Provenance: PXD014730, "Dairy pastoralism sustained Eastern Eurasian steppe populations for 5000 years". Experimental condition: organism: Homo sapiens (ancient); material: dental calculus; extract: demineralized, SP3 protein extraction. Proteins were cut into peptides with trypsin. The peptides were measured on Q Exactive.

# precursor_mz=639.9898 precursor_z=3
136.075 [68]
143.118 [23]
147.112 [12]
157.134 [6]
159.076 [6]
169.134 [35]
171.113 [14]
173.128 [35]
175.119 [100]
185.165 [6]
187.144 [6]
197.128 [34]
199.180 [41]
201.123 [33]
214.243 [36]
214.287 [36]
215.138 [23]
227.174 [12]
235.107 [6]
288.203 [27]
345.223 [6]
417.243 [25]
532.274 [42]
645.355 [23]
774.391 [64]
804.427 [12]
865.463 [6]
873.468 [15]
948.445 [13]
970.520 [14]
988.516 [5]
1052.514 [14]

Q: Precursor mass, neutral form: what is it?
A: 1916.948 Da, calculated as (m/z − 1.00728) × 3.

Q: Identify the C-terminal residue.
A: Arginine, symbol R.

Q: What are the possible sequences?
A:
- LRM[Oxidation]ELDSSPVEIDELR	99%

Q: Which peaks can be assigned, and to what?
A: 169.13 = int(PV-CO) | 175.12 = y1 | 197.13 = int(PV) | 288.20 = y2 | 417.24 = y3 | 532.27 = y4 | 645.36 = y5 | 873.47 = y7 | 948.45 = b8 | 970.52 = y8

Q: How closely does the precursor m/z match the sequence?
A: Using the theoretical m/z of 639.9911, one obtains an error of -2.0 ppm.

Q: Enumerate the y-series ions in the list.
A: y1, y2, y3, y4, y5, y7 and y8.